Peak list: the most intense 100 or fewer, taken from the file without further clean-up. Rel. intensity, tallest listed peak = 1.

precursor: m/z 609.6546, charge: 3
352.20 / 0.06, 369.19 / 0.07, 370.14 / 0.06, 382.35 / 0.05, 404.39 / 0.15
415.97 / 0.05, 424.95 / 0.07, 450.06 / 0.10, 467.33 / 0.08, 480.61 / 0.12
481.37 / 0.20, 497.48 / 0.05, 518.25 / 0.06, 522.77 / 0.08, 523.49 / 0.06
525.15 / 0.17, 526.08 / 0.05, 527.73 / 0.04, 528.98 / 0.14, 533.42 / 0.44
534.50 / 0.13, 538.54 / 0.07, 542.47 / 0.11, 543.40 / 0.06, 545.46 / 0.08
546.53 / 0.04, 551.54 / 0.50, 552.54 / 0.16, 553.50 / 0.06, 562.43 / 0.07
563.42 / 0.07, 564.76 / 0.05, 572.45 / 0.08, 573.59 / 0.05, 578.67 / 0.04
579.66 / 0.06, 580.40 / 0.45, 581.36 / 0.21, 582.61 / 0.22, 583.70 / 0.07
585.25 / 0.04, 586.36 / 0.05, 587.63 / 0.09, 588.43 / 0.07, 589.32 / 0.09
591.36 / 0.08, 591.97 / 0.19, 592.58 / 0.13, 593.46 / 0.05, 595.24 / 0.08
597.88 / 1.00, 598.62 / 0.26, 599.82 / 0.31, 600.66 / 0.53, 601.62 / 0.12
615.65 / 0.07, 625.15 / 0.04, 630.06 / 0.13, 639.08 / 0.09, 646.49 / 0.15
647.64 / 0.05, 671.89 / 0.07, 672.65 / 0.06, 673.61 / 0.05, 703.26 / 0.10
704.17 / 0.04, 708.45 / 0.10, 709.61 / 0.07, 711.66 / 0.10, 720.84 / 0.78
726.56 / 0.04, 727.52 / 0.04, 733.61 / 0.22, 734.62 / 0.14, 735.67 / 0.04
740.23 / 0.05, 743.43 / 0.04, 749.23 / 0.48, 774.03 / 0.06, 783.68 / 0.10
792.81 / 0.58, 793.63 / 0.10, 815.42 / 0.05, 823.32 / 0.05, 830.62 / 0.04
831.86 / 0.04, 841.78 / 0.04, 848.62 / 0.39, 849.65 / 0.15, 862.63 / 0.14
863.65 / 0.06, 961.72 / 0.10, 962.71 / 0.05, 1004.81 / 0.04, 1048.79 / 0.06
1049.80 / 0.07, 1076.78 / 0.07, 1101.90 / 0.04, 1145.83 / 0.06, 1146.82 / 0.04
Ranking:
- ENSGPLKPGVDSIEGTVK (near certain, 99%)
PTMs: none
Elemental formula: C78H131N21O29
Theoretical neutral mass: 1825.9422 Da
Mass error: -0.1 ppm
Matched intensity: 42%
Precursor neutral mass: 1825.942 Da
Order not fixed by the main ion series: E1-N2, P5-K7, P8-V10, G15-K18
Assignments:
* 404.39 = y4
* 467.33 = b5-18
* 528.98 = y16(3+)
* 533.42 = y5
* 534.50 = y5 iso1
* 551.54 = y11(2+)
* 580.40 = b6-18
* 581.36 = b6-18 iso1
* 582.61 = b12-18(2+)
* 591.36 = b12(2+)
* 639.08 = b13-18(2+)
* 646.49 = y6
* 647.64 = y6 iso1
* 708.45 = b7-18
* 711.66 = y14-18(2+)
* 720.84 = y14(2+)
* 726.56 = b7
* 733.61 = y7
* 734.62 = y7 iso1
* 749.23 = y15(2+)
* 792.81 = y16(2+)
* 848.62 = y8

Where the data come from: Source species: Selaginella moellendorffii. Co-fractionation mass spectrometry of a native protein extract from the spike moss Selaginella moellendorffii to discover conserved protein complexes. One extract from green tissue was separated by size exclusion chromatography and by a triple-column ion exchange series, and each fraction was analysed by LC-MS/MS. Sample details: run type: fraction series; material: green tissue; extract: native protein extract, size exclusion chromatography; fraction: SEC fraction 26. Digestion of the proteins employed trypsin. Data acquired on Orbitrap Fusion Lumos. Low-resolution MS/MS; allow 0.5 m/z on fragment masses.